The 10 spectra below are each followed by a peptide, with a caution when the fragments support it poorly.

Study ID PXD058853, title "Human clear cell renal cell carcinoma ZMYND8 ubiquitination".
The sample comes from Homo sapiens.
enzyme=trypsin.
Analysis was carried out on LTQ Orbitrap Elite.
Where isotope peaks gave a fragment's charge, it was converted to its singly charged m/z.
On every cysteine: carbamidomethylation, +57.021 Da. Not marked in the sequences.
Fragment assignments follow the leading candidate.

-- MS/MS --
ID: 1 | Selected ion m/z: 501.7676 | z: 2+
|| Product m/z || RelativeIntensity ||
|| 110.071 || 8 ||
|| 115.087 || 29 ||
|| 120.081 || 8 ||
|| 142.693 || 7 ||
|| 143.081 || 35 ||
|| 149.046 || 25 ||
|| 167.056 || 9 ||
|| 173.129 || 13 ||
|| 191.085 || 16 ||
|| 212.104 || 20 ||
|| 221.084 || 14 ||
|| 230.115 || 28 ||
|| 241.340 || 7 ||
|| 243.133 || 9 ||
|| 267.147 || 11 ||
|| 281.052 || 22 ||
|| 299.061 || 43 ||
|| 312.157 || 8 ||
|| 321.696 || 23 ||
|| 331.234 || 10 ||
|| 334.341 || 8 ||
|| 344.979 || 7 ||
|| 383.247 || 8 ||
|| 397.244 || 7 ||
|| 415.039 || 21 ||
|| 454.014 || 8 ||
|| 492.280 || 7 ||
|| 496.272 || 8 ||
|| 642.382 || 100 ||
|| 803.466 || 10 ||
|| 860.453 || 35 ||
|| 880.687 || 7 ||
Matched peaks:
331.234: y3 +IAK
642.382: y6 +PVD
321.696: y6 2+
860.453: y8 +SM
143.081: b2 +AA
230.115: b3 +S
212.104: b3-H2O
115.087: a2
312.157: internal PVD
Interpretation: AASMPVDIAK (prob. 0.65)

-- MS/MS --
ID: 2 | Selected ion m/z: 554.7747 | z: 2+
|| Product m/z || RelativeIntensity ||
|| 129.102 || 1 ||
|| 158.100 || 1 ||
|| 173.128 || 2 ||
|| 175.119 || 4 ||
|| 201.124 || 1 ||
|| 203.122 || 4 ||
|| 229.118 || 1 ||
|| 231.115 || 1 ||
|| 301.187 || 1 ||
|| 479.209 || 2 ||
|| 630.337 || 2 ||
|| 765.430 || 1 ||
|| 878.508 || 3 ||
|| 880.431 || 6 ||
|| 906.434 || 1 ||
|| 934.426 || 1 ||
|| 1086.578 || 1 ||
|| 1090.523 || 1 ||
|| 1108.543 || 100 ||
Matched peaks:
175.119: y1 +R
630.337: y5
880.431: y7 +LD(+21.98)
229.118: b2 +VE
479.209: b4 +LD(+21.98)
934.426: b8
201.124: a2
906.434: a8
1108.543: prec
Interpretation: VELDNMPLR with a sodium ion in place of a proton (+21.982 Da); the site is not settled (prob. 0.40)

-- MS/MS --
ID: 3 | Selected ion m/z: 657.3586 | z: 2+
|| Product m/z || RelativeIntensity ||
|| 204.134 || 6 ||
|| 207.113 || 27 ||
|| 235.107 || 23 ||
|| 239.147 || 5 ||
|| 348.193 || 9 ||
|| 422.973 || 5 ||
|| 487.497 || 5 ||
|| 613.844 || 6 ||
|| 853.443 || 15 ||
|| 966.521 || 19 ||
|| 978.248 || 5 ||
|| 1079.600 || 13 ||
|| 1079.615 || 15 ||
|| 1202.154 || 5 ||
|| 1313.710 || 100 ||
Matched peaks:
204.134: y2 +GK
853.443: y8
966.521: y9 +L
1079.600: y10 +L
613.844: y11 2+ +F
235.107: b2 +SF
348.193: b3 +L
207.113: a2
1313.710: prec
Interpretation: SFLLDLLNATGK + a sodium ion in place of a proton (+21.982 Da) (site open) (prob. 0.40)

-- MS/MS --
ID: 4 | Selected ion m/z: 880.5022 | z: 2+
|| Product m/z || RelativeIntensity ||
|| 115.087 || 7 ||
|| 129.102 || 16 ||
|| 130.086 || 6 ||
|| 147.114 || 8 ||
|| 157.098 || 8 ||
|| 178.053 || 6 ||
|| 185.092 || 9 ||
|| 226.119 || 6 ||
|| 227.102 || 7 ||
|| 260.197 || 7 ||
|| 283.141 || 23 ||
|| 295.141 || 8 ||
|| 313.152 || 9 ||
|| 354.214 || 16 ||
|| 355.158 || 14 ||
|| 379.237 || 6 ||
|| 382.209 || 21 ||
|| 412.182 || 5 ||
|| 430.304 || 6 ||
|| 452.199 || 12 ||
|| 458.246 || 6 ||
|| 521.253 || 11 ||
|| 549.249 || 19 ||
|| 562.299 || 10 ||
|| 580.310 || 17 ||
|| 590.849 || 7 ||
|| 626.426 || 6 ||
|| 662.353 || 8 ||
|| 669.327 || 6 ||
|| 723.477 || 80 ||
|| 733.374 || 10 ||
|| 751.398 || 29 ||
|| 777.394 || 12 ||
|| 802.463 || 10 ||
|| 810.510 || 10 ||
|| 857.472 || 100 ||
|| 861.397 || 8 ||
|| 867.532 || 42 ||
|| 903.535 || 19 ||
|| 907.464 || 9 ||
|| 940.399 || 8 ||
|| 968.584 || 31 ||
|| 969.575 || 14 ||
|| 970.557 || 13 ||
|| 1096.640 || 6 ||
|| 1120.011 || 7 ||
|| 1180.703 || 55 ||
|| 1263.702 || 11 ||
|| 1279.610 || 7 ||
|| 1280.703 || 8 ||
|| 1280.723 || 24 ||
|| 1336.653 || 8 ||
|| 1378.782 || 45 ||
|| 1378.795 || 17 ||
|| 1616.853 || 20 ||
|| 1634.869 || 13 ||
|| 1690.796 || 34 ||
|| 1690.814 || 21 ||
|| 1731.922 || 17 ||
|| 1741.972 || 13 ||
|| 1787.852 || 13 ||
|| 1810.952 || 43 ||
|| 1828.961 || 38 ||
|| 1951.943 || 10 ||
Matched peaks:
147.114: y1 +K
857.472: y9
970.557: y10 +L
1180.703: y12 +PL
590.849: y12 2+
1378.795: y14 +PT
802.463: y17 2+ +GPA
157.098: b2 +VG
382.209: b5 +GPA
580.310: b7 +PT
903.535: b10 +PLL
130.086: y1-NH3
562.299: b7-H2O
129.102: a2
354.214: a5
226.119: internal GPA
283.141: internal GGPA
Interpretation: VGGPAPTPLLPPSATASVK (prob. 0.90)
Matched intensity: 32%; Bond coverage: 6 of 18; Protein: KH domain-containing, RNA-binding, signal transduction-associated protein 1 (KHDRBS1, Q07666); Peptide ends: one end was not made by the enzyme; Order not shown by the fragments: V1-G2, G3-A5, P6-T7, P8-L9, P11-V18

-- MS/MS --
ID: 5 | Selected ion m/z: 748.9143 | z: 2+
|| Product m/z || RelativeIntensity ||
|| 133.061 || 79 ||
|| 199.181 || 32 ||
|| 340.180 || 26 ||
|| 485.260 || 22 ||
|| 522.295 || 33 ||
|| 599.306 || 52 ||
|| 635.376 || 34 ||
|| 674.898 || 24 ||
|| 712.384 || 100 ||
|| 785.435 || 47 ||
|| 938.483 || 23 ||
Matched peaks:
133.061: y1 +N
785.435: y7
485.260: b4
599.306: b5 +N
712.384: b6 +I
938.483: b8 +PE
199.181: a2
Interpretation: IIEENIPELLSLN (prob. 0.90)
Matched intensity: 75%; Bond coverage: 5 of 12; Protein: Nuclear RNA export factor 1 (NXF1, Q9UBU9); Peptide ends: one end was not made by the enzyme; Order not shown by the fragments: I1-E4, P7-E8, L9-L12

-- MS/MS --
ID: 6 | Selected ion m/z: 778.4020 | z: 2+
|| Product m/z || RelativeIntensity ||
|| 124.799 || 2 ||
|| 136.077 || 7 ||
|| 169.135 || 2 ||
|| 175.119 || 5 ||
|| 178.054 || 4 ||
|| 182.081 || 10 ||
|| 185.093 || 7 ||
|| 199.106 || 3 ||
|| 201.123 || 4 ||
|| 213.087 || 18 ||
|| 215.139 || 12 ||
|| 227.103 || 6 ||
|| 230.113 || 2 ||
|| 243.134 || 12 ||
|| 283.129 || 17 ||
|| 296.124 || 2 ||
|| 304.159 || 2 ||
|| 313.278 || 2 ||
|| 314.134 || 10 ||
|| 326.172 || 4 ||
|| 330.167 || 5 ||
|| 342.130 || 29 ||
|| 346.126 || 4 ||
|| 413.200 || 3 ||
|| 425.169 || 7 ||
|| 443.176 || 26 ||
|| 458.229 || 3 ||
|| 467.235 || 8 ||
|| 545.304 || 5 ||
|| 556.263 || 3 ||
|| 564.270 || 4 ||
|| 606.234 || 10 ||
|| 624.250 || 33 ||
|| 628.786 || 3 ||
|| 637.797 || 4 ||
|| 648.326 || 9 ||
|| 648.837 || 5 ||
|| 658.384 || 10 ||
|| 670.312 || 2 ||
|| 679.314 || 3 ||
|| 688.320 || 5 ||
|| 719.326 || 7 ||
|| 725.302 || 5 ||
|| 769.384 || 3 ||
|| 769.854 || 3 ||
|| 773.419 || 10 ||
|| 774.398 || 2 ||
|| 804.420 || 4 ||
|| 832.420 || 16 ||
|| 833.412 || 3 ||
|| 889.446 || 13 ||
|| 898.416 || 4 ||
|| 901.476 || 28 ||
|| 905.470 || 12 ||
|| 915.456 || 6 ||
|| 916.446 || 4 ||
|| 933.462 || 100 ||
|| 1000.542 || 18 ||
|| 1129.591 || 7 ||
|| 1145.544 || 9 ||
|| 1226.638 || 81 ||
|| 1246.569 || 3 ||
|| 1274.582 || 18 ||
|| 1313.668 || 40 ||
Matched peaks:
175.119: y1 +R
304.159: y2 +E
545.304: y4 +QL
658.384: y5 +L
773.419: y6 +D
901.476: y7 +Q
1000.542: y8 +V
1129.591: y9 +E
1226.638: y10 +P
1313.668: y11 +S
243.134: b2 +LE
330.167: b3 +S
556.263: b5 +PE
898.416: b8 +VQD
648.326: y11-H2O 2+
215.139: a2
296.124: internal ESP-H2O
314.134: internal ESP
326.172: internal PEV
413.200: internal SPEV
443.176: internal ESPE
Interpretation: LESPEVQDLQLER (prob. 0.99)
Matched intensity: 42%; Bond coverage: 10 of 12; Protein: Vacuolar protein sorting-associated protein 37C (VPS37C, A5D8V6); Peptide ends: one end was not made by the enzyme; Order not shown by the fragments: L1-E2, Q10-L11

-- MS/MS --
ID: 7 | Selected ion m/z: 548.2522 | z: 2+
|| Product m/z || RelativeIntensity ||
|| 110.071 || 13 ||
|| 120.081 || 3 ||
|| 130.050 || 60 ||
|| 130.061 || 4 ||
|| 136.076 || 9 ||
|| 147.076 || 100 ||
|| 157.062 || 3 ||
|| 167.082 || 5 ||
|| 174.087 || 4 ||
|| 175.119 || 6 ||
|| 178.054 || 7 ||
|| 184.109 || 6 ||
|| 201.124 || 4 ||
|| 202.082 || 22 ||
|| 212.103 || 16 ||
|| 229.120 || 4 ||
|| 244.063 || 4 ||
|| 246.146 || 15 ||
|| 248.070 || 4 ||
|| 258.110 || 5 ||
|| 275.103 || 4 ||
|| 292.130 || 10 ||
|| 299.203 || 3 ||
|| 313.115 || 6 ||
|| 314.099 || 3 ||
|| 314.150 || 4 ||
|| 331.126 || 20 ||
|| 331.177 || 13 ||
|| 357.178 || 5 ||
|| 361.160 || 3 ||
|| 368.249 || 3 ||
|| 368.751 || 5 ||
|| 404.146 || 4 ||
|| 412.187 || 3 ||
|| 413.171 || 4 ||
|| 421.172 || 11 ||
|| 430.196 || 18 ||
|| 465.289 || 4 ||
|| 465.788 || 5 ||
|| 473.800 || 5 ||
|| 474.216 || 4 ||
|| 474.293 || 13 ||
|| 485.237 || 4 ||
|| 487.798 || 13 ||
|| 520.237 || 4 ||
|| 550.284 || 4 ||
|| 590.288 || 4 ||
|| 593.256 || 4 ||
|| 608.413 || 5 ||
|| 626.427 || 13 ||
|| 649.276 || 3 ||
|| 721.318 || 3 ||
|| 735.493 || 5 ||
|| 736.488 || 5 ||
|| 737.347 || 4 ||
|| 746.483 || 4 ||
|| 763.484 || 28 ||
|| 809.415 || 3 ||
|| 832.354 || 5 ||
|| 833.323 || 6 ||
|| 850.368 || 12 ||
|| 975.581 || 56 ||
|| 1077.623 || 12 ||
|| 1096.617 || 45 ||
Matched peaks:
147.076: y1 +Q
246.146: y2 +V
202.082: b2 +NS
331.126: b3 +E
430.196: b4 +V
593.256: b5 +Y
721.318: b6 +Q
850.368: b7 +E
130.050: y1-NH3
229.120: y2-NH3
357.178: y3-H2O
485.237: y4-H2O
649.276: y5-NH3
313.115: b3-H2O
314.099: b3-NH3
412.187: b4-H2O
413.171: b4-NH3
832.354: b7-H2O
833.323: b7-NH3
174.087: a2
258.110: internal QE
292.130: internal YQ
421.172: internal YQE
136.076: imm. Y
Interpretation: NSEVYQEVQ (prob. 0.99)
Matched intensity: 49%; Bond coverage: 7 of 8; Protein: Protein FAM98B (FAM98B, Q52LJ0); Peptide ends: one end was not made by the enzyme; Order not shown by the fragments: N1-S2

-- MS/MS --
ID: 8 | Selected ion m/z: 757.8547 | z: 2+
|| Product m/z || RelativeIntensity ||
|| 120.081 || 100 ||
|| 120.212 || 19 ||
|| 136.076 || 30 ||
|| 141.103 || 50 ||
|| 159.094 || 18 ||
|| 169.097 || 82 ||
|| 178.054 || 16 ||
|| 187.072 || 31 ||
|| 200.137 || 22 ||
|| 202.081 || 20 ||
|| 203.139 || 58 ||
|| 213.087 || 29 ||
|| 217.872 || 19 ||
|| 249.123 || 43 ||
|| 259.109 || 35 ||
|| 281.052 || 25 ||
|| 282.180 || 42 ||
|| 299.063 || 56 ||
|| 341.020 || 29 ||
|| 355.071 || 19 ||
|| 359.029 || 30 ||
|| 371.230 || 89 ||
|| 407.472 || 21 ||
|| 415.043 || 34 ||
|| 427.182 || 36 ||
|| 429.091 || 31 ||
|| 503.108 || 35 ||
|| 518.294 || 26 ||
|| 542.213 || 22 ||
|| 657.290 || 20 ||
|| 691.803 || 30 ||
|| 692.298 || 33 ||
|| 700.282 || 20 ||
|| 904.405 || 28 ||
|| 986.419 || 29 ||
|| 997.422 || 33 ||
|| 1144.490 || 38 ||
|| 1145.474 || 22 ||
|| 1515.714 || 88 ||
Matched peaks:
203.139: y2 +LA
371.230: y4 +PA
518.294: y5 +F
700.282: b7
997.422: b10 +PEA
1144.490: b11 +F
282.180: internal PAL
427.182: internal PDVD
542.213: internal PDVDD
120.081: imm. F
Interpretation: SAPDVDDPEAFPALA (prob. 0.85)
Matched intensity: 33%; Bond coverage: 4 of 14; Protein: SERPINE1 mRNA-binding protein 1 (SERBP1, Q8NC51); Peptide ends: one end was not made by the enzyme; Order not shown by the fragments: S1-D7, P8-A10, P12-A13, L14-A15

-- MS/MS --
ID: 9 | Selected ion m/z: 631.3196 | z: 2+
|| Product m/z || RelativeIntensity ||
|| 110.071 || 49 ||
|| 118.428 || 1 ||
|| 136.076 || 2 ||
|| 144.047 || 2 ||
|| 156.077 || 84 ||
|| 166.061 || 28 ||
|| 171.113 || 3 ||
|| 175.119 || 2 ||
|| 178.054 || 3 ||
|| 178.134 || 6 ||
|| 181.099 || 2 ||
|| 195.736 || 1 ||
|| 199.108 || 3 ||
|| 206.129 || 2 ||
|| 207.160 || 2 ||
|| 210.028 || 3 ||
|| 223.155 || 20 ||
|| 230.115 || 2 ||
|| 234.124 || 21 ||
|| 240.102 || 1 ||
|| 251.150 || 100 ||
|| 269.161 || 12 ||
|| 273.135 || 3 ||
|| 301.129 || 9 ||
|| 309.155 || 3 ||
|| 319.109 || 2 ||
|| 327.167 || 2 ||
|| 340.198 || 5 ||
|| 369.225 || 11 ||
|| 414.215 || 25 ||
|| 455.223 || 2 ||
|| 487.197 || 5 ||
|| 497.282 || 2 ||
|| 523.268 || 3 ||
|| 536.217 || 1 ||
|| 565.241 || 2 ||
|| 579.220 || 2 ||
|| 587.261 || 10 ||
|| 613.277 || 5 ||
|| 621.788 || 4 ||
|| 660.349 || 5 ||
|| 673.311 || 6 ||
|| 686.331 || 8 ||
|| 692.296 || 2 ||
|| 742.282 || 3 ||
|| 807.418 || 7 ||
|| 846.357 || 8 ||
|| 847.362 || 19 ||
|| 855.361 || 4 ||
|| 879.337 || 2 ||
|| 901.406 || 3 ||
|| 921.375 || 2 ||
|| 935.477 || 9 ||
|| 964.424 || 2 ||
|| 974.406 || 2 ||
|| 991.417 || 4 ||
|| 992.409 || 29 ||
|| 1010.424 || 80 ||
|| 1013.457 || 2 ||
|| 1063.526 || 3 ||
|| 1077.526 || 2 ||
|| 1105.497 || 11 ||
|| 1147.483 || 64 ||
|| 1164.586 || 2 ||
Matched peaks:
175.119: y1 +R
369.225: y3 +PP
497.282: y4 +Q
660.349: y5 +Y
807.418: y6 +F
935.477: y7 +Q
1063.526: y8 +Q
1164.586: y9 +T
199.108: b2 +PT
327.167: b3 +Q
455.223: b4 +Q
181.099: b2-H2O
309.155: b3-H2O
171.113: a2
136.076: imm. Y
Interpretation: PTQQFYQPPR (prob. 0.90)
Matched intensity: 8%; Bond coverage: 8 of 9; Protein: Tudor domain-containing protein 3 (TDRD3, Q9H7E2); Order not shown by the fragments: none

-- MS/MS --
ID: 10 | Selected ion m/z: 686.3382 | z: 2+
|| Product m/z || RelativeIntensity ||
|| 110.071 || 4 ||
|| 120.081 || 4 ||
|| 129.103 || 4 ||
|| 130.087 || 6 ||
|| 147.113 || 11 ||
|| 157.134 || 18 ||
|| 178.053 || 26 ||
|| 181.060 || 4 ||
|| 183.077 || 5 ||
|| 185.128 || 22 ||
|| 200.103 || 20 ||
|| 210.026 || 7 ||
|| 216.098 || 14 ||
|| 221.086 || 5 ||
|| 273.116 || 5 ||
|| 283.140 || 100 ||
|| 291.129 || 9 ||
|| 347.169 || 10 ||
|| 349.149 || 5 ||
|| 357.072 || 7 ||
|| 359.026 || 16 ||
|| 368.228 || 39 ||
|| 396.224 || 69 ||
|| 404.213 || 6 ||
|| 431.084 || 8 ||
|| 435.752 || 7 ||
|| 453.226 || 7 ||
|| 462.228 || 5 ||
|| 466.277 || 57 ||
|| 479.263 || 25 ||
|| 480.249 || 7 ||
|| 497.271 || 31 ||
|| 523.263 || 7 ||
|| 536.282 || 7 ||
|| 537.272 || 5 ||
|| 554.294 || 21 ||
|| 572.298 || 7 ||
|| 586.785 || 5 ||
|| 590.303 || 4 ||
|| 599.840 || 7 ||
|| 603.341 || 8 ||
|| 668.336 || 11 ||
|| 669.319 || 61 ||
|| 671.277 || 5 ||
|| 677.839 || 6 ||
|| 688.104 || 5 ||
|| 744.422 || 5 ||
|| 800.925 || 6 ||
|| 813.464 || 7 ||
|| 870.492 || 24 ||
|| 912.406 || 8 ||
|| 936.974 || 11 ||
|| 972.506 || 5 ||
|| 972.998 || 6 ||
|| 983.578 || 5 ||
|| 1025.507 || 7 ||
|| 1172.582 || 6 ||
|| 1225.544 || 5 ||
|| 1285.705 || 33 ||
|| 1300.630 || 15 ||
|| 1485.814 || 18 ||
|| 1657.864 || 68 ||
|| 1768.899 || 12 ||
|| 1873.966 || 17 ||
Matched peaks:
147.113: y1 +K
671.277: y6
912.406: y8 +LQ
1025.507: y9 +I
1172.582: y10 +F
586.785: y10 2+
1300.630: y11 +Q
200.103: b2 +AQ
347.169: b3 +F
1225.544: b11
129.103: y1-H2O
130.087: y1-NH3
183.077: b2-NH3
677.839: prec-NH3 2+
120.081: imm. F
Interpretation: AQFILQGDACVK, carrying a sodium ion in place of a proton (+21.982 Da) at an undetermined site (prob. 0.40)